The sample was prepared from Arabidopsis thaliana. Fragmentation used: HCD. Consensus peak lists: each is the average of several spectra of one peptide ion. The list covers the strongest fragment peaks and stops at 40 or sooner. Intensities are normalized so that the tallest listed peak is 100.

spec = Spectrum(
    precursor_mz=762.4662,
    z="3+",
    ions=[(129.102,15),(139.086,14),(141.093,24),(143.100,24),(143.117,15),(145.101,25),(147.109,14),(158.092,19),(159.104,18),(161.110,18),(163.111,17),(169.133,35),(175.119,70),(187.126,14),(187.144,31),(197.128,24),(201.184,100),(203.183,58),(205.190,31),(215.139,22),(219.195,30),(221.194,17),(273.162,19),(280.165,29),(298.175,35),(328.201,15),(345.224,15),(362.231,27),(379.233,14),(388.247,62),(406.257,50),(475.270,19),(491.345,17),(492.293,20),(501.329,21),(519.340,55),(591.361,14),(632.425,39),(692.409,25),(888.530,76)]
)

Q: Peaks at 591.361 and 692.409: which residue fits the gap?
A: The observed gap, 101.048, agrees with the residue mass of threonine (T), 101.048.

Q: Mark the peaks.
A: y(1) +R (175.119); y(3) +GI (345.224); y(4) +F (492.293); y(5) +V (591.361); y(6) +T (692.409); y(8) +PV (888.530); b(1) +(+304.21)-T (406.257); b(2) +L (519.340); b(3) +L (632.425); y(1)-NH3 (158.092); y(3)-NH3 (328.201); y(4)-NH3 (475.270); b(2)-H2O (501.329); a(2) (491.345); PVT-H2O internal (280.165); PVT internal (298.175)

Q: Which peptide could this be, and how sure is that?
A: (+304.21)-TLLFGEK(+304.21)PVTVFGIR
How sure: 0.99

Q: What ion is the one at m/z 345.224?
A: m/z 345.224, ion y(3), the last 3 residues (GIR), charge 1+.

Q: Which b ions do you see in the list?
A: b1, b2 and b3.

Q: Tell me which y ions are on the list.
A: y1, y3, y4, y5, y6 and y8.